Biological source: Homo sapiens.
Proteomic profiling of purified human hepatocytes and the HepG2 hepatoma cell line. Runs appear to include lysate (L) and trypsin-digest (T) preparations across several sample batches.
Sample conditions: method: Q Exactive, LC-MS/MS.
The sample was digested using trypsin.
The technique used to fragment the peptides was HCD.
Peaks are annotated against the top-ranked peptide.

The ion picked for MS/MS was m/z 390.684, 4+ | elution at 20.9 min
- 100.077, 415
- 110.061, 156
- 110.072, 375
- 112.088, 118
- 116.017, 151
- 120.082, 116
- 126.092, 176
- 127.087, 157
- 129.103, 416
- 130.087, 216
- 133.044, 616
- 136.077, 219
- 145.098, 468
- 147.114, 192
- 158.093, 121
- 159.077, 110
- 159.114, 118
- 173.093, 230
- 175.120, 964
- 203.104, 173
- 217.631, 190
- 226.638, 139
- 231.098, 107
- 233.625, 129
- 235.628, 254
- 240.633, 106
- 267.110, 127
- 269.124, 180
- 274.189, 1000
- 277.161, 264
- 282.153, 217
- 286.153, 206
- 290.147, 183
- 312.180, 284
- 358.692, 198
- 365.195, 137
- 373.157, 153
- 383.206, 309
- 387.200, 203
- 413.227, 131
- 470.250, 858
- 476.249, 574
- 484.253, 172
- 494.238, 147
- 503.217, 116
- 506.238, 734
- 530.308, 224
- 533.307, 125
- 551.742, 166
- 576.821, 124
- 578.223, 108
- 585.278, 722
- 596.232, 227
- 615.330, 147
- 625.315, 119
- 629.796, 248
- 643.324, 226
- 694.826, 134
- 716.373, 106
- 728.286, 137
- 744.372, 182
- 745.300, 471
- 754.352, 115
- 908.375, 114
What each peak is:
y1 +R: 175.120
y2 +H: 312.180
y3 +T: 413.227
y4 +G: 470.250
y4^2: 235.628
y5 +D: 585.278
y6^2 +C[+57.0215]: 373.157
y7 +Y: 908.375
y8^2 +P: 503.217
y9^2 +P: 551.742
y10^2 +R: 629.796
b2 +AT: 173.093
y1-NH3: 158.093
y6-NH3: 728.286
a2: 145.098
int. Q[+0.9840]RP: 383.206
int. TQ[+0.9840]R: 387.200
int. TQ[+0.9840]RP: 484.253
imm H: 110.072
imm R-NH3: 112.088
imm C(cam): 133.044
imm Y: 136.077
Candidate sequences:
  ATQ[+0.9840]RPPYC[+57.0215]DGTHR: near certain, 98%
PTMs: deamidation on Q3 and carbamidomethylation on C8
Matched intensity: 43%
Protein match: CDGSH iron-sulfur domain-containing protein 3, mitochondrial (CISD3, P0C7P0)
Location: 102-114
Species: Homo sapiens